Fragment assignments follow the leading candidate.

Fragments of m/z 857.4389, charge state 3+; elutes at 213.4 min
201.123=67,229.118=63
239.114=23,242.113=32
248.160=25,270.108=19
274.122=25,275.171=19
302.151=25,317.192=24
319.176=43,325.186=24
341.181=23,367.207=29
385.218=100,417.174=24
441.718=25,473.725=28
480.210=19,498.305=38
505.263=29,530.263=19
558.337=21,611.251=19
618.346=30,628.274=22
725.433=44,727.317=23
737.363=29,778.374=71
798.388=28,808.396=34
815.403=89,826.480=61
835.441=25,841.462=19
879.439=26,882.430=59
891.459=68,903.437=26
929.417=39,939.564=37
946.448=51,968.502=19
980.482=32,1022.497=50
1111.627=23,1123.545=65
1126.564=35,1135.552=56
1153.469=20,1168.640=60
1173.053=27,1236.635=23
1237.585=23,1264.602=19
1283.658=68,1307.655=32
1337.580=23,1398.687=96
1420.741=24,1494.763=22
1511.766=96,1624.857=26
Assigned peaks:
248.16: y2 +TK
385.22: y3 +H
498.31: y4 +I
725.43: y6 +NL
826.48: y7 +T
939.56: y8 +L
1111.63: y10 +GD
1168.64: y11 +G
1283.66: y12 +D
1398.69: y13 +D
1511.77: y14 +L
1624.86: y15 +I
1126.56: y21++
319.18: b2 +[Carbamyl]-FK
815.40: b7
946.45: b8 +M
473.73: b8++
530.26: b9++ +I
367.21: y3-H2O
1494.76: y14-NH3
302.15: b2-NH3
417.17: b3-NH3
798.39: b7-NH3
929.42: b8-NH3
239.11: internal HT
270.11: internal DGP
325.19: internal PLN
Candidates, best first:
  [Carbamyl]-FKDGPLNMILDDGGDLTNLIHTK - near certain
Modified residues: carbamylation on the N-terminus | Calculated mass: 2569.2846 Da | Precursor error: +4.0 ppm | Backbone bonds with an ion: 14 of 22 | Residues whose order the peaks leave open: F1-K2, D3-N7, G14-D15, N18-L19, T22-K23
Apparently also in the isolation window: VEEEDDAEHVLALTMLC[Carbamidomethyl]LTEGAK (3+), giving b2 229.12, y3 275.17, y5 505.26, y6 618.35, y7 778.37, y8 891.46, y9 1022.50, y10 1123.55, b10 1153.47, y11 1236.64, b12 1337.58

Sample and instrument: Taxonomy: Homo sapiens. Experimental condition: strain: LoVo. Peptide fragmentation: HCD.